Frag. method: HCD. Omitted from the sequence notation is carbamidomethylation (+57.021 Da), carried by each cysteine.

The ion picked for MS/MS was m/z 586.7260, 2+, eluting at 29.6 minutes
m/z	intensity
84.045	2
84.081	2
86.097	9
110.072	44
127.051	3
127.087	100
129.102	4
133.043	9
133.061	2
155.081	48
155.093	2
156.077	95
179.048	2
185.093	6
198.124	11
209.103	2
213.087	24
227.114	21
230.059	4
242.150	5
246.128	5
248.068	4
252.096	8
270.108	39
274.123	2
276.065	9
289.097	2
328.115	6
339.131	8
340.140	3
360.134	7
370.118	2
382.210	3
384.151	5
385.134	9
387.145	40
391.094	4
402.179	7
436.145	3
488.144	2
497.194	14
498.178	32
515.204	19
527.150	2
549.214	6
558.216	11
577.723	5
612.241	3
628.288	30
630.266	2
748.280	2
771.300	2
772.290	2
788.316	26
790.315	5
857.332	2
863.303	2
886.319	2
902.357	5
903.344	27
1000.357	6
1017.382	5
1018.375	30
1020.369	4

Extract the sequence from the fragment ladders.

Precursor record: m/z 586.7260 | charge 2+ | neutral mass 1171.437 Da.

y ions in order from the C-terminus, measured from water plus a proton (19.018):
y1 156.077: +137.059 = H
y2 227.114: +71.037 = A
y3 387.145: +160.031 = C(+57.02)
y4 515.204: +128.059 = Q
y5 628.288: +113.084 = L/I
y6 788.316: +160.028 = C(+57.02)
y7 903.344: +115.028 = maybe D
y8 1018.375: +115.031 = D
From the final y ion to the full peptide (MH+): 154.07 = possibly G + P

b ions read from the N-terminal end; the starting point is a proton (1.007):
b2 155.081: +154.074 = possibly G + P
b3 270.108: +115.027 = D
b4 385.134: +115.026 = maybe D
b? 1017.382: +632.248 = an unresolved gap
What is left from the last b ion to MH+ less water: 137.05 = H

These singly charged ions give only part of the sequence: {154.074}D{115.026}CLQCAH. L is written for L/I.

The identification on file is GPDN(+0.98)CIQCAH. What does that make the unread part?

GP weighs 154.074, for the gap of 154.074.
N(+0.98) weighs 115.027, for the gap of 115.026.
Calculated mass 1171.439 Da; observed 1171.437 Da.

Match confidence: 99%
Fragment ions: a2 at 127.087, y1 at 156.077, b2 at 155.081, Imm-H at 110.072, y3 at 387.145, b3 at 270.108, y4-NH3 at 498.178, y5 at 628.288, y8 at 1018.375, y7 at 903.344, y6 at 788.316, internal PD at 213.087, y2 at 227.114, y4 at 515.204, y4-H2O at 497.194, y9²⁺ at 558.216, Imm-C(cam) at 133.043, internal N(+0.98)C at 276.065, Imm-L/I at 86.097, b4 at 385.134, b3-H2O at 252.096, internal CIQ at 402.179, internal QCA at 360.134, y9-H2O²⁺ at 549.214, internal PDN(+0.98) at 328.115, b9-NH3 at 1000.357, internal PD-CO at 185.093, b9 at 1017.382, internal CI-CO at 246.128, internal IQ at 242.150, parent-H2O²⁺ at 577.723, internal DN(+0.98)C at 391.094, internal N(+0.98)C-CO at 248.068, y7-NH3 at 886.319, y2-H2O at 209.103, Imm-Q-NH3 at 84.045, internal CI at 274.123, internal QC at 289.097, internal PDN(+0.98)C at 488.144